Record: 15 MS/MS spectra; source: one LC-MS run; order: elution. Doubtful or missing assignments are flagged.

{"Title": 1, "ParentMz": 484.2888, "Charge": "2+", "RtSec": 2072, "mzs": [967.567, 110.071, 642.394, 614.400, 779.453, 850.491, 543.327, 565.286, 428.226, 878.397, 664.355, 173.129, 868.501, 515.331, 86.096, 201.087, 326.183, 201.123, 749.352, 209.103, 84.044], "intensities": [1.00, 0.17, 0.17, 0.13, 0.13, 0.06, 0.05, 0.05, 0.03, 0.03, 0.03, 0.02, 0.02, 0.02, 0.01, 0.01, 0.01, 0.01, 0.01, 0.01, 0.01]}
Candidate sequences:
- RLVSSVHAV (99%)
PTMs: none; Precursor mass error: +2.0 ppm
Matched peaks: {"y3": 326.183, "b5": 543.327, "b6": 642.394, "b7": 779.453, "b8": 850.491, "a5": 515.331, "a6": 614.400, "parent": 967.567, "L/I immonium": 86.096, "H immonium": 110.071}

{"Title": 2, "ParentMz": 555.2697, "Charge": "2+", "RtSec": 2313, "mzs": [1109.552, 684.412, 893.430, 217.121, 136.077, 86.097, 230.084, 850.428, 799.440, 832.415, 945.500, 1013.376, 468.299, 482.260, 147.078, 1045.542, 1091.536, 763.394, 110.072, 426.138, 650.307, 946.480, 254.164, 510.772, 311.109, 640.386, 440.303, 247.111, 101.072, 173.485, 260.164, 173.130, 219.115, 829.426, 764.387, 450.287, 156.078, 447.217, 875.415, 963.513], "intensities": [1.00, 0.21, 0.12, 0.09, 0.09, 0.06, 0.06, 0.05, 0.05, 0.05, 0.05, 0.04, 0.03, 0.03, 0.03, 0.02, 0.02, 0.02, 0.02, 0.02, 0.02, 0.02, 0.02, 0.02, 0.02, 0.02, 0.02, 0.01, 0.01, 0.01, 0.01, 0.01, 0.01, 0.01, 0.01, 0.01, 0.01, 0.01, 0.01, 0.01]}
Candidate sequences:
- YM[Oxidation]DPRITPT (99%)
PTMs: oxidation on M2; Precursor mass error: +2.3 ppm
Matched peaks: {"y2": 217.121, "y6": 684.412, "y7": 799.440, "y8": 946.480, "b2": 311.109, "b3": 426.138, "b7": 893.430, "b7^2": 447.217, "b2-CH4SO": 247.111, "b7-CH4SO": 829.426, "b7-H2O": 875.415, "int PRIT": 468.299, "L/I immonium": 86.097, "Y immonium": 136.077}

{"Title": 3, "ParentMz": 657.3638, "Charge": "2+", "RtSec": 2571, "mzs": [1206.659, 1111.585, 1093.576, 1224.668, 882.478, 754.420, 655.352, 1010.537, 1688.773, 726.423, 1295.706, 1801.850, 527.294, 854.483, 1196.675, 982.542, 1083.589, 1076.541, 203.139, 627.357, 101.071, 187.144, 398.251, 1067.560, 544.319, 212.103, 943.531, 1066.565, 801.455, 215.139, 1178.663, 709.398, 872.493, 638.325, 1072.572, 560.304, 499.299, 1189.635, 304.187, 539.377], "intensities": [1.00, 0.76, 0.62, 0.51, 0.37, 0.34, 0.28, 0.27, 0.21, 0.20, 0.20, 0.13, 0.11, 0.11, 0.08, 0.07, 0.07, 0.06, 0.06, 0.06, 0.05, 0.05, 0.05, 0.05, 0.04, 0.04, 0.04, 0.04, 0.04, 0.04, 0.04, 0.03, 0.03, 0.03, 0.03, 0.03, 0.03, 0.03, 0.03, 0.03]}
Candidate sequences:
- RIQEQVQQTLA (99%)
PTMs: none; Precursor mass error: +2.4 ppm
Matched peaks: {"y2": 203.139, "y3": 304.187, "y5": 560.304, "b3": 398.251, "b4": 527.294, "b5": 655.352, "b6": 754.420, "b7": 882.478, "b8": 1010.537, "b9": 1111.585, "b10": 1224.668, "b5-NH3": 638.325, "b9-H2O": 1093.576, "b10-H2O": 1206.659, "a4": 499.299, "a5": 627.357, "a6": 726.423, "a7": 854.483, "a8": 982.542, "a9": 1083.589, "a10": 1196.675, "int TL-CO": 187.144, "int TL": 215.139, "Q immonium": 101.071}

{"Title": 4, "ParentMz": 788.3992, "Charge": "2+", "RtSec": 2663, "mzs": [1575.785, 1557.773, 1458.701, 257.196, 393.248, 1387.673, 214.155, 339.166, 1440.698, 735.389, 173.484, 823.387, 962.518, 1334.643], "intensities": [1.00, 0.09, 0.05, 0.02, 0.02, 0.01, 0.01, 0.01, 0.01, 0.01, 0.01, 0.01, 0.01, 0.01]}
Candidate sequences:
- QLNEENLSTKTEAV (90%)
PTMs: none; Precursor mass error: +3.2 ppm
Matched peaks: {"y7": 735.389, "y9": 962.518, "y12": 1334.643, "b12": 1387.673, "b13": 1458.701, "b3-NH3": 339.166, "b7-H2O": 823.387, "b13-H2O": 1440.698, "a2": 214.155, "parent": 1575.785}

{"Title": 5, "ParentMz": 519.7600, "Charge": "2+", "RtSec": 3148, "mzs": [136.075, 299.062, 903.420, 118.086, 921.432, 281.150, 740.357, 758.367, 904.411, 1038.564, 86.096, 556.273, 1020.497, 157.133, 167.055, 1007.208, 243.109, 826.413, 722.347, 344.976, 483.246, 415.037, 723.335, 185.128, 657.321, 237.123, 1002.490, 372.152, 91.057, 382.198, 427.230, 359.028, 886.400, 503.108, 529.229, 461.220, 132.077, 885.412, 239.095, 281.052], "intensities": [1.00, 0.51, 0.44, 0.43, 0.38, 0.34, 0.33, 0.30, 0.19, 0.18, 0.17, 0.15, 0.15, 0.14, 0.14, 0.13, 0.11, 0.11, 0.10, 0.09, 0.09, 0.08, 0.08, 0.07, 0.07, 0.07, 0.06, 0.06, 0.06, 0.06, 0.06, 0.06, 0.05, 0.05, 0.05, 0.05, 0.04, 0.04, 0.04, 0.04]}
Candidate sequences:
- ALNQETTYV (98%)
PTMs: none; Precursor mass error: +2.4 ppm
Matched peaks: {"y1": 118.086, "y2": 281.150, "y3": 382.198, "y4": 483.246, "b2": 185.128, "b4": 427.230, "b5": 556.273, "b6": 657.321, "b7": 758.367, "b8": 921.432, "b8-H2O": 903.420, "b8-NH3": 904.411, "a2": 157.133, "int NQ": 243.109, "int NQE": 372.152, "L/I immonium": 86.096, "Y immonium": 136.075}

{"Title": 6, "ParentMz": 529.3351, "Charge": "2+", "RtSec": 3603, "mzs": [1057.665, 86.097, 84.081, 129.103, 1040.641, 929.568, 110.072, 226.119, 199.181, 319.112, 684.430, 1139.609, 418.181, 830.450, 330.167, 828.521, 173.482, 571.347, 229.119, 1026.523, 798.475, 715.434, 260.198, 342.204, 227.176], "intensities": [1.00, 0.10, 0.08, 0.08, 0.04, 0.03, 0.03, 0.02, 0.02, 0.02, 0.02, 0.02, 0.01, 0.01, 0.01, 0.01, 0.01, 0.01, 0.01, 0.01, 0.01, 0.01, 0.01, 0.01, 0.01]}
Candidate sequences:
- KTLDLINKL (90%)
PTMs: none; Precursor mass error: +1.3 ppm
Matched peaks: {"y2": 260.198, "y6": 715.434, "y7": 828.521, "y8": 929.568, "b5": 571.347, "b6": 684.430, "b7": 798.475, "parent": 1057.665, "K-NH3 immonium": 84.081, "L/I immonium": 86.097}

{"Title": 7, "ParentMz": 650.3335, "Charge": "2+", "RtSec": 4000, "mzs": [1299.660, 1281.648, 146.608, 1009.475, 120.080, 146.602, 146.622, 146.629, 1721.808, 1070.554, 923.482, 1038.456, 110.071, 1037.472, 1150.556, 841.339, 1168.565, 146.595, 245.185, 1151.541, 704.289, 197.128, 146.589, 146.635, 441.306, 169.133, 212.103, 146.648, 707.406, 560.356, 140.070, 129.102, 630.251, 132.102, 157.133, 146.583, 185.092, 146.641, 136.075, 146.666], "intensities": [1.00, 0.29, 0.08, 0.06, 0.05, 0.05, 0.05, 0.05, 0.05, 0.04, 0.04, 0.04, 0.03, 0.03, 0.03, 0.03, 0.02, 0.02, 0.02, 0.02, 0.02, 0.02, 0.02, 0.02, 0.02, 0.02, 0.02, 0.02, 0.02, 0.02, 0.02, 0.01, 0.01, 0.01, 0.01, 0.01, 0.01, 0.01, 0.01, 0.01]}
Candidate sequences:
- QTFSEEHPVLL (99%)
PTMs: none; Precursor mass error: +1.4 ppm
Matched peaks: {"y1": 132.102, "y2": 245.185, "y4": 441.306, "y6": 707.406, "y8": 923.482, "y9": 1070.554, "b10": 1168.565, "b2-H2O": 212.103, "b6-H2O": 704.289, "b7-H2O": 841.339, "b9-H2O": 1037.472, "b9-NH3": 1038.456, "b10-H2O": 1150.556, "b10-NH3": 1151.541, "parent": 1299.660, "H immonium": 110.071, "F immonium": 120.080}

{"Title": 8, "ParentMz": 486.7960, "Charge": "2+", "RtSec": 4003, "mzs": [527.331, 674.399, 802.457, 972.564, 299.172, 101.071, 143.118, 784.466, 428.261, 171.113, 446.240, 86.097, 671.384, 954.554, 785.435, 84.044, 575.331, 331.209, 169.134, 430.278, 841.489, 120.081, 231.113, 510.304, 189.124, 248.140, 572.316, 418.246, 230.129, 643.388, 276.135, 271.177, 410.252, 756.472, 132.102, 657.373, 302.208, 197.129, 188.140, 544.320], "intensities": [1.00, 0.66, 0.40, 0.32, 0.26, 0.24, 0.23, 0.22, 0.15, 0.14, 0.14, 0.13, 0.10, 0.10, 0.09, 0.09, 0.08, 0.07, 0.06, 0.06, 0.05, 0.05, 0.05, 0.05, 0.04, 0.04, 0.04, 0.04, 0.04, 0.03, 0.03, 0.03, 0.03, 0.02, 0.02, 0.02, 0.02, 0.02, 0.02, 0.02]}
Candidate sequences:
- VMDLLVLGL (70%)
- RLSNTVLGL (15%)
Matched peaks (first sequence): {"y1": 132.102, "y2": 189.124, "y3": 302.208, "b2": 231.113, "b5": 572.316, "b6": 671.384, "b7": 784.466, "b8": 841.489, "a5": 544.320, "a6": 643.388, "a7": 756.472, "L/I immonium": 86.097}
Further peaks fit a co-eluting peptide: GLQFPVGRV, charge 2, m/z 486.79; its peaks: b2 171.113, b3 299.172, y3 331.209, y4 430.278, b4 446.240, y5 527.331, y6 674.399, y7 802.457

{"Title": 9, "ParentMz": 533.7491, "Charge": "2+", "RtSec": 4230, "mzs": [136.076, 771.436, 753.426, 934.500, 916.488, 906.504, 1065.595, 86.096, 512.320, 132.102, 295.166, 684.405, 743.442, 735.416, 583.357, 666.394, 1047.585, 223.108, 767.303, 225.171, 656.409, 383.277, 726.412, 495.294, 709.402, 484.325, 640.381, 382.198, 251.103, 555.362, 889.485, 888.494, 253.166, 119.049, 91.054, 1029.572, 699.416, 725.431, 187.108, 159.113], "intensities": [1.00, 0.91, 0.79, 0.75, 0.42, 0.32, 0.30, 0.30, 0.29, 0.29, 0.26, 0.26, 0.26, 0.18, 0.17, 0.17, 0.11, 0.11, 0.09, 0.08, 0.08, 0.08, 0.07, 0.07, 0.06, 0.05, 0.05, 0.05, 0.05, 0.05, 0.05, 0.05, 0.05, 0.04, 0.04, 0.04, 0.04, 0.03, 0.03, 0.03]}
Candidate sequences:
- SVIPFQNDM[Oxidation] (50%)
- anything else (50%)
Matched peaks: {"y6": 767.303, "b2": 187.108, "a2": 159.113, "L/I immonium": 86.096}
Further peaks fit a co-eluting peptide: RLLEATSYL, charge 2, m/z 533.30; its peaks: y1 132.102, y2 295.166, y3 382.198, b3 383.277, b4 512.320, b5 583.357, b6 684.405, b7 771.436, b8 934.500

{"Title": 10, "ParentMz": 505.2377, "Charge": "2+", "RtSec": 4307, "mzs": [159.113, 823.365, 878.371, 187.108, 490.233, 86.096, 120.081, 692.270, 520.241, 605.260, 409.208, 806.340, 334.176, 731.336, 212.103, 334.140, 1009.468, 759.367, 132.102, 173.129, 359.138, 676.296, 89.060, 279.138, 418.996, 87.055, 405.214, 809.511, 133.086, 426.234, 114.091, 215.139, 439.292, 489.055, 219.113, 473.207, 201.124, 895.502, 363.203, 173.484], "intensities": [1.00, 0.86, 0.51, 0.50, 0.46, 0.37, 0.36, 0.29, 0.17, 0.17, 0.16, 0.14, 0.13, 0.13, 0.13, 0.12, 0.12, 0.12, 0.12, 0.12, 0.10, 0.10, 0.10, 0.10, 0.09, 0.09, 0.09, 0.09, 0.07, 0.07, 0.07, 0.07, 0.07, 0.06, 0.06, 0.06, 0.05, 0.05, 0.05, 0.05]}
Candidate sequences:
- SVFADPNM[Oxidation]L (99%)
PTMs: oxidation on M8; Precursor mass error: +2.2 ppm
Matched peaks: {"y1": 132.102, "y2": 279.138, "y4": 490.233, "y5": 605.260, "y6": 676.296, "y7": 823.365, "b2": 187.108, "b3": 334.176, "b4": 405.214, "b5": 520.241, "b7": 731.336, "b8": 878.371, "y1-H2O": 114.091, "y2-CH4SO": 215.139, "y4-CH4SO": 426.234, "y4-NH3": 473.207, "y7-CH4SO": 759.367, "y7-NH3": 806.340, "a2": 159.113, "parent": 1009.468, "int PN": 212.103, "int FA": 219.113, "int FAD": 334.140, "int PNM[Oxidation]": 359.138, "L/I immonium": 86.096, "N immonium": 87.055, "F immonium": 120.081}

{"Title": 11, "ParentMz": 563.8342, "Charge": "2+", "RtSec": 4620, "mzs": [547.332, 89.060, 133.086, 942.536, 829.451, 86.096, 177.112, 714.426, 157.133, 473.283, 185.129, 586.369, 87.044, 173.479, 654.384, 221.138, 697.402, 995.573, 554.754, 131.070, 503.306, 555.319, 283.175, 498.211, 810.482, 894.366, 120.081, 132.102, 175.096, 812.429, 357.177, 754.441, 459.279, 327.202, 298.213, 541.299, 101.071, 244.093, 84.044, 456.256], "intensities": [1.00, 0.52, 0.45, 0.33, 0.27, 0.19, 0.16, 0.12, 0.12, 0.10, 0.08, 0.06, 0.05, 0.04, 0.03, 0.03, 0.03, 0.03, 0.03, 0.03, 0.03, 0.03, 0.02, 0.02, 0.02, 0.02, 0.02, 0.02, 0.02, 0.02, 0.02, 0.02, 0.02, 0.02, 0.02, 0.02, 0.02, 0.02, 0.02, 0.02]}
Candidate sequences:
- ALLDQIRQGI (99%)
PTMs: none; Precursor mass error: +2.9 ppm
Matched peaks: {"y1": 132.102, "y4": 473.283, "y5": 586.369, "y6": 714.426, "y7": 829.451, "y8": 942.536, "b2": 185.129, "b3": 298.213, "b5": 541.299, "b6": 654.384, "b7": 810.482, "b9": 995.573, "y4-NH3": 456.256, "y6-NH3": 697.402, "y7-NH3": 812.429, "a2": 157.133, "parent-NH3^2": 555.319, "int LDQ": 357.177, "Q-NH3 immonium": 84.044, "L/I immonium": 86.096, "Q immonium": 101.071}

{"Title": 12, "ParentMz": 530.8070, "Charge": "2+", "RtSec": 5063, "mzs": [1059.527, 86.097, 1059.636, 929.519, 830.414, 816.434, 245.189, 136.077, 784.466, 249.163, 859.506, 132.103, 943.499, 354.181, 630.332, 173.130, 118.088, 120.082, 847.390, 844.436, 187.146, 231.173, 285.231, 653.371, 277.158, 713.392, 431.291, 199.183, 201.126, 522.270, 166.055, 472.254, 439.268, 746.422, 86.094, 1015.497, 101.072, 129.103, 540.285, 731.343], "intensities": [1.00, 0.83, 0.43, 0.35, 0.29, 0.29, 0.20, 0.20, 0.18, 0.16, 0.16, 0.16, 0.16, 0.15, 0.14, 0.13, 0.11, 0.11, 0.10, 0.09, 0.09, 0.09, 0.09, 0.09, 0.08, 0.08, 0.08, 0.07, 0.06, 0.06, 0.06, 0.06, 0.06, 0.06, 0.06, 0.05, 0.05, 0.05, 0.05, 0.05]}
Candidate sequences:
- YLPAGQSVLL (90%)
PTMs: none; Precursor mass error: +2.8 ppm
Matched peaks: {"y1": 132.103, "y2": 245.189, "y4": 431.291, "y8": 784.466, "b2": 277.158, "b6": 630.332, "b8": 816.434, "b9": 929.519, "a2": 249.163, "int PAGQ": 354.181, "int PAGQSV": 540.285, "L/I immonium": 86.097, "Q immonium": 101.072, "Y immonium": 136.077}

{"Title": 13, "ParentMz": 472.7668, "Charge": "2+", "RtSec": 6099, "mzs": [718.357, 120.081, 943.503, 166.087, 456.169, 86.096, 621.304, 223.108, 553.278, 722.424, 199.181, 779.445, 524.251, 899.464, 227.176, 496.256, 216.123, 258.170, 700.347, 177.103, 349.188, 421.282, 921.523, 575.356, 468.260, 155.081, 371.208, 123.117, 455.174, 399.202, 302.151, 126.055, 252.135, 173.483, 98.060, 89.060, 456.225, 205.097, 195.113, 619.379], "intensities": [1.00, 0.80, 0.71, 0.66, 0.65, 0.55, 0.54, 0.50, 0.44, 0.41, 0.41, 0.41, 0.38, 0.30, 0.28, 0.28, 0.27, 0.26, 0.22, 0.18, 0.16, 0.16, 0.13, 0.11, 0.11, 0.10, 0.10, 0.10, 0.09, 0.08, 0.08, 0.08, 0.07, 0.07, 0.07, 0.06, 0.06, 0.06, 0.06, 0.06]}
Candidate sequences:
- LLPPPGFGF (99%)
PTMs: none; Precursor mass error: +2.4 ppm
Matched peaks: {"y1": 166.087, "y2": 223.108, "y5": 524.251, "y6": 621.304, "y7": 718.357, "b2": 227.176, "b4": 421.282, "b6": 575.356, "b7": 722.424, "b8": 779.445, "y2-H2O": 205.097, "a2": 199.181, "int PG": 155.081, "int PP": 195.113, "int PPG": 252.135, "int PGF": 302.151, "int PPPG": 349.188, "int PPGF": 399.202, "int PPGFG": 456.225, "int PPPGF": 496.256, "int PPPGFG": 553.278, "L/I immonium": 86.096, "F immonium": 120.081}

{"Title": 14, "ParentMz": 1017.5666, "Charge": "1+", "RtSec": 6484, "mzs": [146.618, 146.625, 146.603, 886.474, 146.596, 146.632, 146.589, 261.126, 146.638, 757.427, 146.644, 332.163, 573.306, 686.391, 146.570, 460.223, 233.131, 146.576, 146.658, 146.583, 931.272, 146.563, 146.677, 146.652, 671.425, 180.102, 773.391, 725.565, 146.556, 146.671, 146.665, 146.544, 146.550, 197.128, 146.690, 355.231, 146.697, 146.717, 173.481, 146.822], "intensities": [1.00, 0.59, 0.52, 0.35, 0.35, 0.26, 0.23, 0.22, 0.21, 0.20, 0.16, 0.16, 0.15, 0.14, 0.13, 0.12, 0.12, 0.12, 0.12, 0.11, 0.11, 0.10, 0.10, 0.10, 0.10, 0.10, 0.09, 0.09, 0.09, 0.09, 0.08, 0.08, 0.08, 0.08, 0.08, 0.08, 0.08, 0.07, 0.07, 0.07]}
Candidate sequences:
- M[Oxidation]LAQLLAEL (99%)
PTMs: oxidation on M1; Precursor mass error: +1.7 ppm
Matched peaks: {"b2": 261.126, "b3": 332.163, "b4": 460.223, "b5": 573.306, "b6": 686.391, "b7": 757.427, "b8": 886.474, "b2-CH4SO": 197.128, "a2": 233.131}

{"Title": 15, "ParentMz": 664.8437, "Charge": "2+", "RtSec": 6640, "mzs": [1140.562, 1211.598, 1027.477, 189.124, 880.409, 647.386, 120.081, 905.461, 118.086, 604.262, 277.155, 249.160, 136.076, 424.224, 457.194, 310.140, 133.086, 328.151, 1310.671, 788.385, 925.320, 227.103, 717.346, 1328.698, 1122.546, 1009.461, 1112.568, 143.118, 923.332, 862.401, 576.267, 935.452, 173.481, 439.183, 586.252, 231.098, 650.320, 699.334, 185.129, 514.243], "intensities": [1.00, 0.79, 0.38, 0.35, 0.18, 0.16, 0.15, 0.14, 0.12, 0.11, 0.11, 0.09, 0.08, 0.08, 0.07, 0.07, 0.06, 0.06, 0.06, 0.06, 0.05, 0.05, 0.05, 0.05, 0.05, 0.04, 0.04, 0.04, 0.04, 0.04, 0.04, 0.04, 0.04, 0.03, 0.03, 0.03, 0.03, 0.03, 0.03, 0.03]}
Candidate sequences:
- YLFPETEFIAV (99%)
PTMs: none; Precursor mass error: +2.1 ppm
Matched peaks: {"y1": 118.086, "y2": 189.124, "y8": 905.461, "b2": 277.155, "b3": 424.224, "b5": 650.320, "b7": 880.409, "b8": 1027.477, "b9": 1140.562, "b10": 1211.598, "b7-H2O": 862.401, "b8-H2O": 1009.461, "b9-H2O": 1122.546, "a2": 249.160, "a9": 1112.568, "int IA": 185.129, "int PE": 227.103, "int ET": 231.098, "int PET-H2O": 310.140, "int PET": 328.151, "int PETE": 457.194, "int PETEF": 604.262, "int PETEFI": 717.346, "F immonium": 120.081, "Y immonium": 136.076}

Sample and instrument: Sample from Homo sapiens. Sample details: run type: fraction series; strain: SK-N-MC expressing HLA-A*02:01; material: cells; health: Ewing sarcoma; treatment: untreated; extract: HLA class I peptides (bb7.2 immunoprecipitation); fraction: 4. No enzymatic digestion preceded the measurement of these peptides. The mass spectrometer was Orbitrap Fusion.